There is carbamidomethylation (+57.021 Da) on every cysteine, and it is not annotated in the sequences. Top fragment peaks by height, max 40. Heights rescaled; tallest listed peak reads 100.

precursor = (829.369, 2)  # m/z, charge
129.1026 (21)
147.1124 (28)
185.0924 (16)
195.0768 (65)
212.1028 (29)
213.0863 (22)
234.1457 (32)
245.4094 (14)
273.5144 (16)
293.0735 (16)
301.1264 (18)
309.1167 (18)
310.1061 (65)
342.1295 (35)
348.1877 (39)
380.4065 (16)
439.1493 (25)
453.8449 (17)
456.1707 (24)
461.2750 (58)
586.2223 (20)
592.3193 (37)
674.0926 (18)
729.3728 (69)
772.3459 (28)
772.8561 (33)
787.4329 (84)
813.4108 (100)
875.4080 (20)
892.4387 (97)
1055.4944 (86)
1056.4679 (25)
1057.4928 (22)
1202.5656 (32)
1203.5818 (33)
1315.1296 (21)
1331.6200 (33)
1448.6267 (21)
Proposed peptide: NPDEFYYHMINSK
Confidence in the match: high
Chemical formula: C75H104N18O23S; Share of listed intensity explained: 66%; Bonds covered: 12 of 12; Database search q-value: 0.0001; Neutral mass: 1656.723 Da; Stretches of unproven order: none
Fragment assignments:
m/z 147.1124: y1
m/z 234.1457: y2
m/z 348.1877: y3
m/z 461.2750: y4
m/z 592.3193: y5
m/z 729.3728: y6
m/z 892.4387: y7
m/z 1055.4944: y8
m/z 1202.5656: y9
m/z 1331.6200: y10
m/z 772.3459: y12++
m/z 212.1028: b2
m/z 456.1707: b4
m/z 129.1026: y1-H2O
m/z 875.4080: y7-NH3
m/z 195.0768: b2-NH3
m/z 309.1167: b3-H2O
m/z 310.1061: b3-NH3
m/z 439.1493: b4-NH3
m/z 586.2223: b5-NH3
m/z 185.0924: PD-CO internal
m/z 213.0863: PD internal
m/z 342.1295: PDE internal

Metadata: Organisms in this study: Spodoptera frugiperda and Trichoplusia ni. Conditions of this sample: strain: High Five; material: cells; extract: tryptic peptides, high pH reversed-phase prefractionated; method: MaxQuant Andromeda peak list, HCD FTMS. Proteolysis: trypsin. Charge deconvolution was applied to those fragments whose charge was readable.